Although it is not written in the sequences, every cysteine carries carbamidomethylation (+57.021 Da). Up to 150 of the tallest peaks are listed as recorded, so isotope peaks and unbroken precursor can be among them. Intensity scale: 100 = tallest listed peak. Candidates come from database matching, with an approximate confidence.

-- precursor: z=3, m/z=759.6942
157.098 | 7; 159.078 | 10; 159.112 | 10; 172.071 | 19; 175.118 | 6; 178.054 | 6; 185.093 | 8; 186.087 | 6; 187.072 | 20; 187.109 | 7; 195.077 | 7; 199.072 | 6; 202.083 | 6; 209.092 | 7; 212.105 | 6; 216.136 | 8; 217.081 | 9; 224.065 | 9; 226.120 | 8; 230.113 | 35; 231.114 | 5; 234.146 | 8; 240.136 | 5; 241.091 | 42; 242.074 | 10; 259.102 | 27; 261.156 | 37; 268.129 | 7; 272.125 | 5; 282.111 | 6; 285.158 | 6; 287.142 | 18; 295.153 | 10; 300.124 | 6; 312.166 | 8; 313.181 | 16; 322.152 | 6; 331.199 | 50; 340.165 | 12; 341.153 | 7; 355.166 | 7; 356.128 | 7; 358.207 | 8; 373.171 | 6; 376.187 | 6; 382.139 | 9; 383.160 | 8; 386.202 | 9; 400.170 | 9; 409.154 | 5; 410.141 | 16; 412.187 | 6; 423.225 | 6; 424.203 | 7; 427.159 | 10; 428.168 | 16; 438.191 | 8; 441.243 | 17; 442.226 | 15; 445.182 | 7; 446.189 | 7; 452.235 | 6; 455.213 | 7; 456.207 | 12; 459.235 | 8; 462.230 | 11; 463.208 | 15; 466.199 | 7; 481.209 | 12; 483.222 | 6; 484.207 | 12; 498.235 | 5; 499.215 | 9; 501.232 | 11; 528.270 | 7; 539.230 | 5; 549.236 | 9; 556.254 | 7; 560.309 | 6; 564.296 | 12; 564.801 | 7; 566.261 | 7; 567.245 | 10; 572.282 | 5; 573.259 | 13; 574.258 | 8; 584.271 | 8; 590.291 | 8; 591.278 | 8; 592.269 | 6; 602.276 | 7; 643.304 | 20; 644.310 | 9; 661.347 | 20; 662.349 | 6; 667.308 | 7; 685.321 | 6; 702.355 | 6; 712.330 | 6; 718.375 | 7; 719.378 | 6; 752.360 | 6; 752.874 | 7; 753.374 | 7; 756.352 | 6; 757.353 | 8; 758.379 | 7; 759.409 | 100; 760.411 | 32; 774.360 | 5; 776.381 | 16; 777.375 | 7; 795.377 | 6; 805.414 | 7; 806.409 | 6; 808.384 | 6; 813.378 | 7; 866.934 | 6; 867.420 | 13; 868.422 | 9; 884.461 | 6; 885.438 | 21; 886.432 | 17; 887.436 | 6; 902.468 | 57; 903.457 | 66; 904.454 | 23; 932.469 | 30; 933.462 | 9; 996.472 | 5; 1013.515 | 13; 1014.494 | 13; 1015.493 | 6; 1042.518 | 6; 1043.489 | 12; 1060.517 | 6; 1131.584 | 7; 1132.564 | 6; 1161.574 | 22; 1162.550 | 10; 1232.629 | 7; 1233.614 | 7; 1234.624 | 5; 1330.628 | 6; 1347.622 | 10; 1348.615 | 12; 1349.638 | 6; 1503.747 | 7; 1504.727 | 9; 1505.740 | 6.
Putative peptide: ADGNSVTQGVDTTQ(+0.98)PSKQSNNK (moderate, 80%); else ADGNSVTQ(+0.98)GVDTTQPSKQSNNK (very weak, 5%); else another sequence or form (very weak, 15%)
The peaks do not settle the modification site.
Measured neutral mass: 2276.061 Da
Peak annotations, taking the likeliest candidate:
y8 902.468
y2 261.156
internal GNS 259.102
y8-NH3 885.438
b2 187.072
internal PSKQ 441.243
y9-H2O 1013.515
y5-NH3 573.259
y16(2+) 867.420
y9-NH3 1014.494
y12 1348.615
y4 462.230
a2 159.078
b5-H2O 427.159
internal VTQG 386.202
y14 1504.727
y5 590.291
y5-NH3 iso1 574.258
y7 805.414
y6 718.375
y14(2+) iso1 753.374
y14(2+) 752.874
y11 1233.614
y10 1132.564
y8-H2O 884.461
internal GVDT 373.171
y15-NH3(2+) 808.384
y9-NH3 iso1 1015.493
y14 iso1 1505.740
internal QGV 285.158
y6 iso1 719.378
y12-H2O 1330.628
y11 iso1 1234.624
y5-H2O 572.282
internal GVD 272.125

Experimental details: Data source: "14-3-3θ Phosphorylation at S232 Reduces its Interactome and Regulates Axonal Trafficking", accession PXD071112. Source organism: Mus musculus. Experimental condition: material: cerebral cortex; genotype: 14-3-3θ S232D knock-in; sex: male; time: 3 months of age; extract: anti-14-3-3θ immunoprecipitation. The protease used was trypsin. MS instrument: LTQ Orbitrap Velos | fragmentation: HCD.